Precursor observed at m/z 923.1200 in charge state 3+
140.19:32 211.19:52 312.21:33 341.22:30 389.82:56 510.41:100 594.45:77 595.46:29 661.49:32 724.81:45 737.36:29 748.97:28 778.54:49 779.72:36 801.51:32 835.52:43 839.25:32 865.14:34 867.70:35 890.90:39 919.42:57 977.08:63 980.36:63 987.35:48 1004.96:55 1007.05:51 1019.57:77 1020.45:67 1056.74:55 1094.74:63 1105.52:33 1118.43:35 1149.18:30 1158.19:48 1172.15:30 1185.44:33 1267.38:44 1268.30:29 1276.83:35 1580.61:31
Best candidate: SFSMQDLTTIRGDGAPAPSGPPPPGTGR 90%
Elemental formula: C118H187N35O40S
Calculated monoisotopic mass: 2766.3395 Da
Bond coverage: 8 of 27
Protein match: Receptor expression-enhancing protein 1 (Reep1, Q8BGH4)
Ions assigned:
- 510.41: y11^2
- 594.45: y13^2
- 1019.57: y11
- 980.36: y21^2
- 778.54: y8
- 1158.19: y24^2
- 1267.38: y26^2
- 835.52: y9
- 1580.61: b15
- 341.22: y7^2

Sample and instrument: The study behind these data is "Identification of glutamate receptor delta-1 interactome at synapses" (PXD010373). Species: Mus musculus. Conditions of this sample: strain: Swiss; material: brain synaptic membrane fraction; time: postnatal day 15; extract: immunoprecipitation, on-bead tryptic digest. Digest: trypsin. Acquisition: HCD on Orbitrap Fusion Lumos. Fragments were measured at unit resolution, so match them within 0.5 m/z.